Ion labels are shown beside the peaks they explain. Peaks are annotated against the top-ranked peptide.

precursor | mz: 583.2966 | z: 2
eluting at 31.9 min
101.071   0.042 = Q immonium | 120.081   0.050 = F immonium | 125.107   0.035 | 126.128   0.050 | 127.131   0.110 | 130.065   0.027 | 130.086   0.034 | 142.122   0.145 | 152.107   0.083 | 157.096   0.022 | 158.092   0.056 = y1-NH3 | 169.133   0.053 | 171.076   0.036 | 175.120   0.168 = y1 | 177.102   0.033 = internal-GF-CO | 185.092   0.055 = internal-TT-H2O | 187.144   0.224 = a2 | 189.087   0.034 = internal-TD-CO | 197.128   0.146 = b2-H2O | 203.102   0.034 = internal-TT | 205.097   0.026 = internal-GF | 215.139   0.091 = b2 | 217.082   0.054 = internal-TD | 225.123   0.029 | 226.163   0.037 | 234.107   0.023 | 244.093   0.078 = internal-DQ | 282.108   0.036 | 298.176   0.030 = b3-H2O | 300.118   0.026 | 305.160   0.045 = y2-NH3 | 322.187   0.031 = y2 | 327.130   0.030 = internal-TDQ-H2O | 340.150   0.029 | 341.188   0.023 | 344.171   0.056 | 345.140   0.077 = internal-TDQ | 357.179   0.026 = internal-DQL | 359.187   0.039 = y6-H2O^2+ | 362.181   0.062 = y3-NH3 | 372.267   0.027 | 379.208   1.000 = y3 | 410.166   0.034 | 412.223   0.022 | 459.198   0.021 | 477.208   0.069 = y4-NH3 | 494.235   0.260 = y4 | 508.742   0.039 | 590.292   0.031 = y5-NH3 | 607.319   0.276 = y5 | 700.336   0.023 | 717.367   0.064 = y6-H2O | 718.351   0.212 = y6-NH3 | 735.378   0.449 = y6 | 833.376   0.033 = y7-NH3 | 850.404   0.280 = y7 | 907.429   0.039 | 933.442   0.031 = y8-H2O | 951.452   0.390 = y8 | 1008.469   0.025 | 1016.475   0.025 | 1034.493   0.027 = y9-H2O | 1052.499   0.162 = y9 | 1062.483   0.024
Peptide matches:
1) LTTDQLDGFR, probability 99%
Molecular formula: C50H80N14O18
Bond coverage: 9 of 9
From protein: Pyruvate dehydrogenase E1 component (aceE, A0AA45LD23)
Observed mass: 1164.579 Da

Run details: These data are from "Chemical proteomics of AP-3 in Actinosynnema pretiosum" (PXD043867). organism=Actinosynnema pretiosum. Sample conditions: strain: ATCC 31280; material: mycelium cell lysate; genotype: wild type; extract: photoaffinity probe pull-down, streptavidin enrichment; tmt mix: dead-YNE control probe (126) and QG-YNE AP-3 probe (127). The protease used was trypsin. The spectra come from Orbitrap Fusion Lumos, and fragmentation was by HCD.